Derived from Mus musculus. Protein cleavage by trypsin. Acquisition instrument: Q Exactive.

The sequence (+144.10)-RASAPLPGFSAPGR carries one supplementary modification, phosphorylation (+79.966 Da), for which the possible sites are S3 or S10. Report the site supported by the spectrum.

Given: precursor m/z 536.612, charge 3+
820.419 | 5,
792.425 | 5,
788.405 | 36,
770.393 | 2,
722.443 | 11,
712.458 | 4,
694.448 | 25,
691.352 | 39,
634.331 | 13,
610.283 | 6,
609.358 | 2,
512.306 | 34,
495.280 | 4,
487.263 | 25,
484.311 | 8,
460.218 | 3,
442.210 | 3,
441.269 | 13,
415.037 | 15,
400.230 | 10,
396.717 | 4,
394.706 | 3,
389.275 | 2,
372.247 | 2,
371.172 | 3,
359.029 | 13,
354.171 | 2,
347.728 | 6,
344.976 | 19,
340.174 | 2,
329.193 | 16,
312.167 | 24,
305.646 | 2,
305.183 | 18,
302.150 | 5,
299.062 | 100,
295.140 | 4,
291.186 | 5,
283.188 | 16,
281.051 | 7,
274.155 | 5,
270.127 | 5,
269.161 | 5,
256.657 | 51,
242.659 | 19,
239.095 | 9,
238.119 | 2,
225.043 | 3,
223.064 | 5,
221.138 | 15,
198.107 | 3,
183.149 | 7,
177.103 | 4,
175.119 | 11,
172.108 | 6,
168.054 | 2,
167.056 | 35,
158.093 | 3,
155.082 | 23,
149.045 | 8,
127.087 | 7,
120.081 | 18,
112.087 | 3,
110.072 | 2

Ion evidence (y5 at 487.263, y7 at 691.352 and y8 at 788.405) fits S3, not S10. (+144.10)-RAS(+79.97)APLPGFSAPGR, with S3 as the site.

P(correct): 99%
Fragment annotation: 112.087 Imm-R-NH3 | 120.081 Imm-F | 127.087 int PG-CO | 155.082 int PG | 158.093 y1-NH3 | 175.119 y1 | 221.138 b3-H3PO4²⁺ | 256.657 b4-H3PO4²⁺ | 270.127 b3²⁺ | 302.150 int PGF | 305.183 b5-H3PO4²⁺ | 305.646 b4²⁺ | 312.167 y3-NH3 | 329.193 y3 | 354.171 b5²⁺ | 372.247 b2 | 394.706 y8²⁺ | 400.230 y4 | 441.269 b3-H3PO4 | 460.218 int PGFSA | 487.263 y5 | 512.306 b4-H3PO4 | 609.358 b5-H3PO4 | 610.283 b4 | 634.331 y6 | 691.352 y7 | 722.443 b6-H3PO4 | 770.393 y8-H2O | 788.405 y8 | 792.425 a6 | 820.419 b6